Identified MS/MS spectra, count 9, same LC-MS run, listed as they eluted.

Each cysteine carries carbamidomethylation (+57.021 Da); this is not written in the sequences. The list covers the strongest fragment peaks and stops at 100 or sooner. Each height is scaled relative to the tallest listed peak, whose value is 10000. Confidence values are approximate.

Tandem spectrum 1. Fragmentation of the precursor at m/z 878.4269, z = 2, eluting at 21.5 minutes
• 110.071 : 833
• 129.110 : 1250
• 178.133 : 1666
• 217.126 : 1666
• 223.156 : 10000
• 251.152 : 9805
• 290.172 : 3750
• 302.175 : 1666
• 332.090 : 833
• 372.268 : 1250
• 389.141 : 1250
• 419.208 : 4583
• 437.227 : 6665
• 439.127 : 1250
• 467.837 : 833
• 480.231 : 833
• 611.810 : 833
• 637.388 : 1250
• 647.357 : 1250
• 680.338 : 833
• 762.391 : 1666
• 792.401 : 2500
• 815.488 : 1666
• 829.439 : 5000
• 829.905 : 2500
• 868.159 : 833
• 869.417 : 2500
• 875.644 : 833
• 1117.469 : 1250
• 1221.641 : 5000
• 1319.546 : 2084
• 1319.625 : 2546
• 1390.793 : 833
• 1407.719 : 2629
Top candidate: HIWPLDSDGPVS[+79.9663]PKK [probable, 85%] or HIWPLDS[+79.9663]DGPVSPKK [unlikely, 5%]
What each peak is (top candidate): {"Imm-H": 110.071, "a2": 223.156, "b2": 251.152, "b3": 437.227, "b5": 647.357, "b6": 762.391, "y7": 792.401, "parent-H3PO4^2": 829.439, "parent-H2O^2": 869.417, "y12-H3PO4": 1221.641, "y12": 1319.625, "y13-H3PO4": 1407.719}

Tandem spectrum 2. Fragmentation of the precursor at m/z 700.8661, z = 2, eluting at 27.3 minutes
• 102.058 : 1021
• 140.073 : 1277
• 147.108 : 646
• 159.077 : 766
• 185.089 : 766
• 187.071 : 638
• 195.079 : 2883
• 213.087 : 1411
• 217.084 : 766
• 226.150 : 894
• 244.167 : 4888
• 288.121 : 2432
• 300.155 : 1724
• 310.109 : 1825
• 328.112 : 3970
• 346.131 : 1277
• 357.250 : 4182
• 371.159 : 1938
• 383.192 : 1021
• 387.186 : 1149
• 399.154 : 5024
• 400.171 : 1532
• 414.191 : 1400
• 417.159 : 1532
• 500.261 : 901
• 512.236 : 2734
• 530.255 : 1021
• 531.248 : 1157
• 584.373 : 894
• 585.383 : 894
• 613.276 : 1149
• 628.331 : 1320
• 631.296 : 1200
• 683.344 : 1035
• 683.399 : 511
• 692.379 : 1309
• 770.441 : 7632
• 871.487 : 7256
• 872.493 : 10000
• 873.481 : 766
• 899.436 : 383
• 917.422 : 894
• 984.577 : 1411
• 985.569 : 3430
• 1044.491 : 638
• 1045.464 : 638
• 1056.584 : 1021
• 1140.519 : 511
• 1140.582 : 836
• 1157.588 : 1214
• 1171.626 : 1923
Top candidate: ETDALTGEVQLPK [confident, 99%]
What each peak is: {"int TG": 159.077, "int DA": 187.071, "b2-H2O": 213.087, "int TD": 217.084, "y2": 244.167, "int TDA": 288.121, "int DAL": 300.155, "b3-H2O": 328.112, "b3": 346.131, "y3": 357.250, "b4-H2O": 399.154, "b4": 417.159, "b5-H2O": 512.236, "b5": 530.255, "y5": 584.373, "b6-H2O": 613.276, "b6": 631.296, "y7": 770.441, "y8": 871.487, "y9": 984.577, "b10": 1044.491, "b11-NH3": 1140.519, "b11": 1157.588}

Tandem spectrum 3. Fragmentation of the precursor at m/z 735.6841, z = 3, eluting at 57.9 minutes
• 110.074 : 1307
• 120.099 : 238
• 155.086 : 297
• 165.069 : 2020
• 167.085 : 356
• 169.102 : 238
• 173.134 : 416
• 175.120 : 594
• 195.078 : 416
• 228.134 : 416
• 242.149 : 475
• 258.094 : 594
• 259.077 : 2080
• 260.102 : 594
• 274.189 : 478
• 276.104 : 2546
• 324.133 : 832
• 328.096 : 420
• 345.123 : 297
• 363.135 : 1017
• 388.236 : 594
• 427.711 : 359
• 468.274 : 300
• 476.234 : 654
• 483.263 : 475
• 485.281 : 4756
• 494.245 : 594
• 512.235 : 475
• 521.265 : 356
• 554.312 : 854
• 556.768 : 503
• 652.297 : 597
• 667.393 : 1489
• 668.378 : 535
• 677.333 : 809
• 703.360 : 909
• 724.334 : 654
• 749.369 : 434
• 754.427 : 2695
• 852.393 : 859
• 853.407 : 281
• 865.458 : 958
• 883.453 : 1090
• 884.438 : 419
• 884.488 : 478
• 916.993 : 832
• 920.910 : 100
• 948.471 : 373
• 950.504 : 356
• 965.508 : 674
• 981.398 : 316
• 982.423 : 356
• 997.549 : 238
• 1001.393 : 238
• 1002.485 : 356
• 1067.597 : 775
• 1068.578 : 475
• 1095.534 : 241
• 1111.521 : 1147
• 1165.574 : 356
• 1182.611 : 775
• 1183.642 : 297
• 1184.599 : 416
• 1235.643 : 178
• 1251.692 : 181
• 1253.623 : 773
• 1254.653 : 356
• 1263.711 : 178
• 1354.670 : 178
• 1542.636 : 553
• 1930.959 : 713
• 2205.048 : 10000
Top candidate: M[+15.9949]QSLAGLHADALESLS[+79.9663]PNVR [confident, 99%]
What each peak is: {"Imm-H": 110.074, "y1": 175.120, "int LAG": 242.149, "b2-H2O": 258.094, "b2-NH3": 259.077, "y2": 274.189, "b2": 276.104, "int HAD": 324.133, "b3-H2O": 345.123, "b3": 363.135, "y3": 388.236, "b8^2": 427.711, "y4": 485.281, "b10-NH3^2": 512.235, "y5-H3PO4": 554.312, "y5": 652.297, "y6-H3PO4": 667.393, "b13^2": 677.333, "y7-H3PO4": 754.427, "y7": 852.393, "y8-H3PO4": 883.453, "y10-H3PO4": 1067.597, "b11": 1111.521, "y10": 1165.574, "y11-H3PO4": 1182.611, "parent": 2205.048}

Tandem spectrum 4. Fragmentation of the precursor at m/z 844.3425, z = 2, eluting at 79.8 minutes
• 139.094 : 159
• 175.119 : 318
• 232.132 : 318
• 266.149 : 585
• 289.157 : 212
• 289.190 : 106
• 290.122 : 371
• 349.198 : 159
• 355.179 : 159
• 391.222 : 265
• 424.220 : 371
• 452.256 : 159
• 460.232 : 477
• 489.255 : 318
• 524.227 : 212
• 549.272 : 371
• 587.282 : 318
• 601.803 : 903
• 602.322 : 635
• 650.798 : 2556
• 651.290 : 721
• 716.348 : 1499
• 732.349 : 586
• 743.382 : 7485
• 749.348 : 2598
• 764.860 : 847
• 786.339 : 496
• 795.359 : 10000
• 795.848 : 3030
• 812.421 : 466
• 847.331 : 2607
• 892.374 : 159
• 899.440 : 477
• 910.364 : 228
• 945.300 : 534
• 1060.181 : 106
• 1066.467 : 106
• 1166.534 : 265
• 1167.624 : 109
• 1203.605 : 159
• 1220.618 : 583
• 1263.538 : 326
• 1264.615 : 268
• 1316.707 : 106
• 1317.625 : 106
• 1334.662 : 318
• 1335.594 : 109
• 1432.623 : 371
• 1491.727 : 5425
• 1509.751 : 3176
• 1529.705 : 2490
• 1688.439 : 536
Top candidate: GYS[+79.9663]PHRS[+79.9663]PPPYGGR [probable, 95%]
What each peak is: {"y1": 175.119, "y3": 289.157, "b5-H3PO4": 524.227, "y5": 549.272, "y11-H3PO4^2": 601.803, "y11^2": 650.798, "b11-H3PO4^2": 651.290, "y7": 743.382, "parent-H3PO4^2": 795.359, "b7-H3PO4": 847.331, "y8-H2O": 892.374, "y8": 910.364, "b7": 945.300, "y9": 1066.467}

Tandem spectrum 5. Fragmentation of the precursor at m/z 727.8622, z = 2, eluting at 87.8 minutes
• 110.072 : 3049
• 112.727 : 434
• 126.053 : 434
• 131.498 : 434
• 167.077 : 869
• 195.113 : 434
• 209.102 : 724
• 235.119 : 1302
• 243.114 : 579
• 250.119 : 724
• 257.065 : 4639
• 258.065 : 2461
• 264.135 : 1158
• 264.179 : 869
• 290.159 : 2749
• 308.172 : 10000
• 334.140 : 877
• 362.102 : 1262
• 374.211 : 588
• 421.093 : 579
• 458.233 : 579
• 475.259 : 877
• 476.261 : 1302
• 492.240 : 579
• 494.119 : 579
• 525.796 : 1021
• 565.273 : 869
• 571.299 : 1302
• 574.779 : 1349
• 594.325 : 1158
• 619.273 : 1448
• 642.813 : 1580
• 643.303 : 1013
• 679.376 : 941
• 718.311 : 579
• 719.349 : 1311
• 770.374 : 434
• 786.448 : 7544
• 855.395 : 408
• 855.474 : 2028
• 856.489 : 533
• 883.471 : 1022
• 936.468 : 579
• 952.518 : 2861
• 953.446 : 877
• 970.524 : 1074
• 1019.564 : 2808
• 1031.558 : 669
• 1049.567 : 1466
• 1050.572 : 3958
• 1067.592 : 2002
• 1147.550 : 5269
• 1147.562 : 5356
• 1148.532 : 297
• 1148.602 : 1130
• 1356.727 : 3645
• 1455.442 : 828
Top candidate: VAHPPS[+79.9663]PTLTAQR [confident, 99%]
What each peak is: {"Imm-H": 110.072, "int PP": 195.113, "int AH": 209.102, "int HP": 235.119, "b3-H2O": 290.159, "b3": 308.172, "y3": 374.211, "y4-NH3": 458.233, "y4": 475.259, "y10-H2O^2": 565.273, "b6-H3PO4": 571.299, "y11^2": 642.813, "parent-NH3^2": 719.349, "y7": 786.448, "y8-H3PO4": 855.474, "y9-H3PO4": 952.518, "y8": 953.446, "y10-H3PO4": 1049.567, "y10": 1147.550}

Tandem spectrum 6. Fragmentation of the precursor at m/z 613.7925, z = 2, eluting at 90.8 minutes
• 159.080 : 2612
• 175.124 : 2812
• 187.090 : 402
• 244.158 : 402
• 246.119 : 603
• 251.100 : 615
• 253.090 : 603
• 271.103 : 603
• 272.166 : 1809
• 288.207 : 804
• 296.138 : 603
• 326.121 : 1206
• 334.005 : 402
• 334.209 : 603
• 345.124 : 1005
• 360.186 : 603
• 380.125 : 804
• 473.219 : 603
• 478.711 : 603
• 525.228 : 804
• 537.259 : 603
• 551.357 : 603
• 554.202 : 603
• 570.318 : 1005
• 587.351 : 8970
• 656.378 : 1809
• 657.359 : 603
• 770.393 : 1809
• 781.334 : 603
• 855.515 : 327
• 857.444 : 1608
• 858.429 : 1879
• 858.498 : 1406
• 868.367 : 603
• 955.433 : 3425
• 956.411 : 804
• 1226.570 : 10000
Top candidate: TGISNS[+79.9663]PTTLR [probable, 90%]
What each peak is: {"b3": 272.166, "y2": 288.207, "y5-NH3": 570.318, "y5": 587.351, "y6-H3PO4": 656.378, "y8-H3PO4": 857.444, "y8": 955.433, "parent": 1226.570}

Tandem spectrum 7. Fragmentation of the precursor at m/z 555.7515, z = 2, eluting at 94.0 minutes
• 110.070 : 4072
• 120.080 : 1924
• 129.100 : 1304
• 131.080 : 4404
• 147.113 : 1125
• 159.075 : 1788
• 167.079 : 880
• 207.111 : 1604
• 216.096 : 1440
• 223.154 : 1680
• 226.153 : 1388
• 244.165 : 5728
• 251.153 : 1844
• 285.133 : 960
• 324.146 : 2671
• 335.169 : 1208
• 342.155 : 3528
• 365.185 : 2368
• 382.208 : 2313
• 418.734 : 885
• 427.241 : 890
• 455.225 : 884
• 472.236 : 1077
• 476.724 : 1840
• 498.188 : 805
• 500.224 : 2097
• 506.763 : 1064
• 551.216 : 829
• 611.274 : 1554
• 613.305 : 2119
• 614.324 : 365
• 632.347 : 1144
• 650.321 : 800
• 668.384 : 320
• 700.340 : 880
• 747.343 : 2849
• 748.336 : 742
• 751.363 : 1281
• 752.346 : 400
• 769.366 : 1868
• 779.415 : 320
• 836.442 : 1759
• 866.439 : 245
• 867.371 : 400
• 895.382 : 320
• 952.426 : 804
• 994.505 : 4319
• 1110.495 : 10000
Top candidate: SAGFHLSS[+79.9663]PK [confident, 99%]
What each peak is: {"Imm-H": 110.070, "Imm-F": 120.080, "y1-H2O": 129.100, "a2": 131.080, "y1": 147.113, "b2": 159.075, "b3": 216.096, "y2-H2O": 226.153, "y2": 244.165, "int FH": 285.133, "int GFH": 342.155, "y8^2": 476.724, "y4": 498.188, "b5": 500.224, "parent-H3PO4^2": 506.763, "y5": 611.274, "b6": 613.305, "b7": 700.340, "y6": 748.336, "b8-H3PO4": 769.366, "y8": 952.426, "parent": 1110.495}

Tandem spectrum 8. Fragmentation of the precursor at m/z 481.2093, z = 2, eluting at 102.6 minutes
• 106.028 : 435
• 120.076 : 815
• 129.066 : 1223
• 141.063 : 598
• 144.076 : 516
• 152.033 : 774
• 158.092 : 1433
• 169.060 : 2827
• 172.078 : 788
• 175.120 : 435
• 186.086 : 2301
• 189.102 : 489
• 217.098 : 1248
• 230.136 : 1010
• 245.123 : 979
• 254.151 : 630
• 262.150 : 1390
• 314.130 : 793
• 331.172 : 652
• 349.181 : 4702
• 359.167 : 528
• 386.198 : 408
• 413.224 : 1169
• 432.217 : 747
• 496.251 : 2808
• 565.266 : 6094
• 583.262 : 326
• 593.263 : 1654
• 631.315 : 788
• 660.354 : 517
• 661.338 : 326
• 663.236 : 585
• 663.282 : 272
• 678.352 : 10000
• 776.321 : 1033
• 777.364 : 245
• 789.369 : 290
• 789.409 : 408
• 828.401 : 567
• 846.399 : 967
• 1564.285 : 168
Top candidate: GQLS[+79.9663]FSSR [confident, 99%]
What each peak is: {"a2": 158.092, "b2-NH3": 169.060, "y1": 175.120, "b2": 186.086, "y2-NH3": 245.123, "y2": 262.150, "y3-H2O": 331.172, "y3": 349.181, "parent-H3PO4^2": 432.217, "y4": 496.251, "y5-H3PO4": 565.266, "y5": 663.236, "y6-H3PO4": 678.352, "y6": 776.321}

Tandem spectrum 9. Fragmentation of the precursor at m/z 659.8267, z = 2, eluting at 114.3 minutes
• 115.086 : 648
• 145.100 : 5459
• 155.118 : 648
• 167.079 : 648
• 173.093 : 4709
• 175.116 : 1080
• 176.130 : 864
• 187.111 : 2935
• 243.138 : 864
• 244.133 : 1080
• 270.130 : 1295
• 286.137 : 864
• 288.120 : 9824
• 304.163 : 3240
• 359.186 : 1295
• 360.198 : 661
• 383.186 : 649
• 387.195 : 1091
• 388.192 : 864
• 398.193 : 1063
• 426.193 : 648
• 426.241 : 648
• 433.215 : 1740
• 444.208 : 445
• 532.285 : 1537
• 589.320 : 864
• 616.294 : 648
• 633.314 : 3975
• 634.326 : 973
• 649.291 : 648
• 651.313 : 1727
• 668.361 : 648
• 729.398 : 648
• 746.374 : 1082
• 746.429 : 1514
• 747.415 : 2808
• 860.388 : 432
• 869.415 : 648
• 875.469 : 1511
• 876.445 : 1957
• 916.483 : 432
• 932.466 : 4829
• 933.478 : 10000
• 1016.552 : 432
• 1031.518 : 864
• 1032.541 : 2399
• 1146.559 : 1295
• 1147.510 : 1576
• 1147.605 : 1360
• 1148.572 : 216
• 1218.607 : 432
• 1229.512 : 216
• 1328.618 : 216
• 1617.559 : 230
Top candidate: TADVGELTVEER [confident, 99%]
What each peak is: {"b2": 173.093, "y1": 175.116, "int ADV": 286.137, "b3": 288.120, "y2": 304.163, "b4": 387.195, "b5-H2O": 426.193, "b5": 444.208, "y5-NH3": 616.294, "y5": 633.314, "parent-NH3^2": 651.313, "y8": 932.466, "y9": 1031.518, "y10": 1146.559}

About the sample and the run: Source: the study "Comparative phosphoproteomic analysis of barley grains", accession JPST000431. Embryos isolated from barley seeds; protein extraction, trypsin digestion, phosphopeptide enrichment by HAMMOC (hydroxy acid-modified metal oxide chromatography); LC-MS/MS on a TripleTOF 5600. Sample details: organism: Hordeum vulgare; material: seed embryo; extract: phosphopeptide enrichment (HAMMOC). Cleaved with trypsin. The mass spectrometer was TripleTOF 5600.